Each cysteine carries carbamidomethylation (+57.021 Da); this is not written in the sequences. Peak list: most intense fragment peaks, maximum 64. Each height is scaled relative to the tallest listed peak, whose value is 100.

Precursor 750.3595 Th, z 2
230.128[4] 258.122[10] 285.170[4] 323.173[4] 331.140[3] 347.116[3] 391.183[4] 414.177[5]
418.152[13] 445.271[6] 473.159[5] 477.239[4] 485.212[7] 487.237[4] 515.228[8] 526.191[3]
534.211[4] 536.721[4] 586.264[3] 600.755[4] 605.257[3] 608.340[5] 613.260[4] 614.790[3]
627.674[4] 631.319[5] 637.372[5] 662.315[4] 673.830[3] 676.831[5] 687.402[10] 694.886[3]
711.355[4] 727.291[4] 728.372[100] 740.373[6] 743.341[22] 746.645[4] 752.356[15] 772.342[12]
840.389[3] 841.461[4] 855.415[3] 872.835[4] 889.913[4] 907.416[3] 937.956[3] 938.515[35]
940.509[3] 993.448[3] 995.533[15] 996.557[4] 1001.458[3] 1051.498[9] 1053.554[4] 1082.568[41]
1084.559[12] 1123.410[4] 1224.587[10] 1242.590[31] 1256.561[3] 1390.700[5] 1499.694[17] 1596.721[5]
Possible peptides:
  AWCSGPIPGVCAPK	99%
Modified residues: only the fixed ones
Formula: C66H102N18O18S2
Precursor error: -1.1 ppm
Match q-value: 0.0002
Protein: Expressed sequence BB014433 (BB014433, Q8C5R5)
Position in protein: 54-67
Identified fragments:
m/z 631.319: y6
m/z 728.372: y7
m/z 841.461: y8
m/z 938.515: y9
m/z 995.533: y10
m/z 1082.568: y11
m/z 1242.590: y12
m/z 258.122: b2
m/z 418.152: b3
m/z 772.342: b7
m/z 1256.561: b12
m/z 711.355: y7-NH3
m/z 1224.587: y12-H2O
m/z 230.128: a2
m/z 331.140: int(VCA)
m/z 347.116: int(WC)
m/z 414.177: int(PGVC)
m/z 485.212: int(PGVCA)

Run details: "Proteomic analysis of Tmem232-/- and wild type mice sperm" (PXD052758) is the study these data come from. The specimen is from Mus musculus. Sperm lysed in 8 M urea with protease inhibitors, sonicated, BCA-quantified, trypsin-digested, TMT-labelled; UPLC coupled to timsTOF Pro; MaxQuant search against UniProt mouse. Sample details: material: sperm from caudal epididymis; time: 8 weeks old; multiplexed genotypes: Tmem232 knockout and wild type. Peptides were produced with trypsin as the protease. The data come from timsTOF Pro. These are deconvoluted peaks, so an ion of higher charge, the precursor included, can appear at its 1+ m/z.